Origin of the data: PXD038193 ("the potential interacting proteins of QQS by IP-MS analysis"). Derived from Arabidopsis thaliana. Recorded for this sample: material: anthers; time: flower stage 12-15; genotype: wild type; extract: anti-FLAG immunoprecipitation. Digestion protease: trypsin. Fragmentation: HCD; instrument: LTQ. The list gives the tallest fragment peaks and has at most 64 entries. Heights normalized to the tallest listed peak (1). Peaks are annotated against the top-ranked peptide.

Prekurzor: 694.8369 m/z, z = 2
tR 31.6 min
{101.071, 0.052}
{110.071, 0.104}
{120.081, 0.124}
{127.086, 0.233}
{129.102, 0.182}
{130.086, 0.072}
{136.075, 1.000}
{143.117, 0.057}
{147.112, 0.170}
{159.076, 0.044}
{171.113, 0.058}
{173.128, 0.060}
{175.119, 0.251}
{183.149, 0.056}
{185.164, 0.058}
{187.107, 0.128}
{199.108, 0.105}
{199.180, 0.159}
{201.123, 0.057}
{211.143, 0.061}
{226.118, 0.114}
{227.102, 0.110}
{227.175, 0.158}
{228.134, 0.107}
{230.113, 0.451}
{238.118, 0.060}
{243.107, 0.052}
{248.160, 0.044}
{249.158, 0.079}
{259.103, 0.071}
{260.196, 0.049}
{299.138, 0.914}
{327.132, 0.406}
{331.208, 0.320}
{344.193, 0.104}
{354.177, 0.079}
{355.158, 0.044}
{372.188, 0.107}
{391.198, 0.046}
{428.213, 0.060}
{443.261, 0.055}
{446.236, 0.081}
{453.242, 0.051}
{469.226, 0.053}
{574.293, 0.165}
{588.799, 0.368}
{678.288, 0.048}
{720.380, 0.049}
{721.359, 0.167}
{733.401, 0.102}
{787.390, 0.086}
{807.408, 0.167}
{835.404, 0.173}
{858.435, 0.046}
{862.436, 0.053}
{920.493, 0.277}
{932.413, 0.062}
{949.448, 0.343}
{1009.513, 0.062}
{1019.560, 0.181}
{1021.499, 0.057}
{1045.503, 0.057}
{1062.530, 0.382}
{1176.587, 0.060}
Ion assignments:
y1: 175.119
y3: 331.208
y4: 446.236
y5: 574.293
y6: 721.359
y7: 835.404
y8: 949.448
y9: 1062.530
b2: 327.132
y8-NH3: 932.413
y9-NH3: 1045.503
a2: 299.138
internal-LN: 228.134
internal-YLN: 391.198
immonium Q: 101.071
immonium F: 120.081
immonium Y: 136.075
What it could be:
1. YYLNNFQDGVR | 99%
Mods: none
Chemical formula: C63H89N17O19
Precursor error: +5.2 ppm
Share of listed intensity explained: 49%
Bond coverage: 8 of 10
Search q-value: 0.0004
Measured neutral mass: 1387.659 Da